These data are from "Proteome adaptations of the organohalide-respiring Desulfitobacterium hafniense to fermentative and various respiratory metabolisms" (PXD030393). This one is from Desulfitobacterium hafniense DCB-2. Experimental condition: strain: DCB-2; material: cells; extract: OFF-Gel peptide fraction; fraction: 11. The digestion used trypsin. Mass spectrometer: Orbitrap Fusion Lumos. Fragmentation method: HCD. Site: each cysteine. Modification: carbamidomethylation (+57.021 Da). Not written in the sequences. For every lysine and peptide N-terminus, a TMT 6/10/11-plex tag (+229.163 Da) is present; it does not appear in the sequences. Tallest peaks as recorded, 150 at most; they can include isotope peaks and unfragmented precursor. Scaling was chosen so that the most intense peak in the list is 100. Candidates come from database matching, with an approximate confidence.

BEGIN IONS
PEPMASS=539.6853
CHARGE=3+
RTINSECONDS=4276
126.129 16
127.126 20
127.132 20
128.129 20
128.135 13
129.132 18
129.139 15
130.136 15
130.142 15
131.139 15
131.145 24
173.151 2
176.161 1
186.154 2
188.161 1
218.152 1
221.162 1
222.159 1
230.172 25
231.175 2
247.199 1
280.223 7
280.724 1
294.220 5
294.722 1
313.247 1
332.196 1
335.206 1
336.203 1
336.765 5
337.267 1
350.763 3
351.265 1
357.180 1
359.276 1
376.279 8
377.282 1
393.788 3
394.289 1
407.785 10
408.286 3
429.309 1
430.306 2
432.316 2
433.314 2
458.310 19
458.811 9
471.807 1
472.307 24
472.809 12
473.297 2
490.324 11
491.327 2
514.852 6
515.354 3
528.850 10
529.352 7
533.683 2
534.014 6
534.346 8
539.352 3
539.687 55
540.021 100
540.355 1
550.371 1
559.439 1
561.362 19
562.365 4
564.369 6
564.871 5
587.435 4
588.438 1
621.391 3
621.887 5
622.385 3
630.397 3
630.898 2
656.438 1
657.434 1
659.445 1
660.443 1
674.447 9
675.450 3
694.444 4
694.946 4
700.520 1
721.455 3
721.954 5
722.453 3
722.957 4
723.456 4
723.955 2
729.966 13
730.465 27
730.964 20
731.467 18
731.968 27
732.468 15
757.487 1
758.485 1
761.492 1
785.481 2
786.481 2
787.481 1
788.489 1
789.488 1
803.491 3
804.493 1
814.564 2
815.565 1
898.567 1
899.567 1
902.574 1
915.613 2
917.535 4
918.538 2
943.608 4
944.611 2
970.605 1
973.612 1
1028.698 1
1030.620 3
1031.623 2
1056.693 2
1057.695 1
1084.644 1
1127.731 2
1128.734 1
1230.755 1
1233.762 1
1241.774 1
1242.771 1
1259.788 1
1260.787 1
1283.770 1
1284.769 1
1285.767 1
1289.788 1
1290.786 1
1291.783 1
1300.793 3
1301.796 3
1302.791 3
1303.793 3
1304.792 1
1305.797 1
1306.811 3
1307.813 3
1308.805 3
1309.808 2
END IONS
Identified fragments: 376.279 is y1 +K, 490.324 is y2 +N, 561.362 is y3 +A, 674.447 is y4 +L, 803.491 is y5 +E, 917.535 is y6 +N, 1030.620 is y7 +L, 587.435 is b1 +K, 294.220 is b1²⁺, 700.520 is b2 +L, 350.763 is b2²⁺, 814.564 is b3 +N, 407.785 is b3²⁺, 943.608 is b4 +E, 472.307 is b4²⁺, 1056.693 is b5 +L, 528.850 is b5²⁺, 1127.731 is b6 +A, 564.369 is b6²⁺, 1241.774 is b7 +N, 621.391 is b7²⁺, 473.297 is y2-NH3, 656.438 is y4-H2O, 785.481 is y5-H2O, 559.439 is a1, 915.613 is a4, 1028.698 is a5, 533.683 is precursor-H2O³⁺, 534.014 is precursor-NH3³⁺, 539.687 is precursor³⁺, 357.180 is internal LNE, 230.172 is tag ion, 126.129 is reporter ion, 127.126 is reporter ion, 127.132 is reporter ion, 128.129 is reporter ion, 128.135 is reporter ion, 129.132 is reporter ion, 129.139 is reporter ion, 130.136 is reporter ion, 130.142 is reporter ion, 131.139 is reporter ion, 131.145 is reporter ion, 231.175 is tag ion isotope, 294.722 is b1²⁺ isotope, 351.265 is b2²⁺ isotope, 377.282 is y1 isotope, 408.286 is b3²⁺ isotope, 472.809 is b4²⁺ isotope, 491.327 is y2 isotope, 529.352 is b5²⁺ isotope, 534.346 is precursor-NH3³⁺ isotope, 540.021 is precursor³⁺ isotope, 540.355 is precursor³⁺ 2nd isotope, 562.365 is y3 isotope, 564.871 is b6²⁺ isotope, 588.438 is b1 isotope, 675.450 is y4 isotope, 786.481 is y5-H2O isotope, 787.481 is y5-H2O 2nd isotope, 804.493 is y5 isotope, 815.565 is b3 isotope, 918.538 is y6 isotope, 944.611 is b4 isotope, 1031.623 is y7 isotope, 1057.695 is b5 isotope, 1128.734 is b6 isotope, 1242.771 is b7 isotope
Possible identities:
  KLNELANK (confident)
Chemical formula: C64[13C]12H132N15[15N]3O19 | Monoisotopic mass: 1616.0230 Da | Precursor mass error: +6.9 ppm | Bond coverage: 7 of 7 | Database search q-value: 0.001 | Neutral mass: 1616.034 Da | Stretches of unproven order: none